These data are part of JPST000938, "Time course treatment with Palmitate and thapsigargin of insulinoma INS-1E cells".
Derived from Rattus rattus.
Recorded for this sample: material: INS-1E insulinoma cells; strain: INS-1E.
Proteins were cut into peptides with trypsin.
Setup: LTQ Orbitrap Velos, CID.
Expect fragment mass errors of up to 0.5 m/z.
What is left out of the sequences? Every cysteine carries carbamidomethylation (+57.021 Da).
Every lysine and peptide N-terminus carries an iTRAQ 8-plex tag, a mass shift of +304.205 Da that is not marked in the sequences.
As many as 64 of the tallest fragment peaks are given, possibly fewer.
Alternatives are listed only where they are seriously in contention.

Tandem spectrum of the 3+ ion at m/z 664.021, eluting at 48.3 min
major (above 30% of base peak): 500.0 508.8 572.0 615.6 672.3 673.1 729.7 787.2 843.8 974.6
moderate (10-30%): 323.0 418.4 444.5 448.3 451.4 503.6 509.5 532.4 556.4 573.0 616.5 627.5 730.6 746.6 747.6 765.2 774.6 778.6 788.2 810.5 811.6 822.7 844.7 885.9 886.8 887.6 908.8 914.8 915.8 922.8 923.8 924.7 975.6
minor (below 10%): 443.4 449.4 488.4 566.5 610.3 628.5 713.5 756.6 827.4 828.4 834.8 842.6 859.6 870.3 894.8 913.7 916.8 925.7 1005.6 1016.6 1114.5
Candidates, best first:
1. INDVLDENEALRER - 99%
Monoisotopic mass: 1989.0434 Da; Explained intensity: 45%; Backbone bonds with an ion: 10 of 13; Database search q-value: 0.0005; Protein: Centrosomal protein 290 (Cep290, A0A0G2K929); Position in protein: 487-500
Assigned peaks:
| m/z | ion |
|---|---|
| 323.0 | y5^2+ |
| 418.4 | b1 |
| 444.5 | y7^2+ |
| 500.0 | y8-H2O^2+ |
| 508.8 | y8^2+ |
| 532.4 | b2 |
| 556.4 | y4-NH3 |
| 566.5 | y9^2+ |
| 627.5 | y5-NH3 |
| 628.5 | y5-NH3 iso1 |
| 672.3 | y11^2+ |
| 729.7 | y12^2+ |
| 746.6 | b4 |
| 747.6 | b4 iso1 |
| 787.2 | y13^2+ |
| 842.6 | b5-NH3 |
| 843.8 | b12^2+ |
| 859.6 | b5 |
| 908.8 | b13^2+ |
| 974.6 | b6 |
| 975.6 | b6 iso1 |
| 1016.6 | y8 |